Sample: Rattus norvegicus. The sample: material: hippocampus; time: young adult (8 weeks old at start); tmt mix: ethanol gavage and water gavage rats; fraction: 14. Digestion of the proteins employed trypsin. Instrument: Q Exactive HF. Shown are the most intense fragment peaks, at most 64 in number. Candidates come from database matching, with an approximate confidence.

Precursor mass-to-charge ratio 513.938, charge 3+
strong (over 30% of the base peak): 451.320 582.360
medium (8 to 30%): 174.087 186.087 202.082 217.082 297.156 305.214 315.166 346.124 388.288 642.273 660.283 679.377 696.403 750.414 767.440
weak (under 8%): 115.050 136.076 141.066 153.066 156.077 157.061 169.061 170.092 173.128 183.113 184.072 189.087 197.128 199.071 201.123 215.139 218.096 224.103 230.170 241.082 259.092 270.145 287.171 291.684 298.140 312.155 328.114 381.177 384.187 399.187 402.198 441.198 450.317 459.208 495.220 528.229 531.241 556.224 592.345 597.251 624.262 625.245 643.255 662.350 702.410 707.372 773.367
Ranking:
1) NSLSEEIANMK[+304.2071] 0.99
Modifications: a TMTpro tag on K11; Calculated monoisotopic mass: 1538.7935 Da; Matched intensity: 77%
Fragment matches:
173.128  internal SL-CO
174.087  a2+
183.113  internal SL-H2O
184.072  b2-H2O+
186.087  internal AN
189.087  internal SE-CO
199.071  internal SE-H2O
201.123  internal SL
202.082  b2+
217.082  internal SE
241.082  internal EE-H2O
259.092  internal EE
287.171  a3+
291.684  y2++
297.156  b3-H2O+
298.140  b3-NH3+
305.214  cleaved tag
315.166  b3+
328.114  internal SEE-H2O
346.124  internal SEE
384.187  b4-H2O+
402.198  b4+
451.320  y1+
459.208  internal LSEE
531.241  b5+
582.360  y2+
642.273  b6-H2O+
643.255  b6-NH3+
660.283  b6+
679.377  y3-NH3+
696.403  y3+
750.414  y4-NH3+
767.440  y4+
773.367  b7+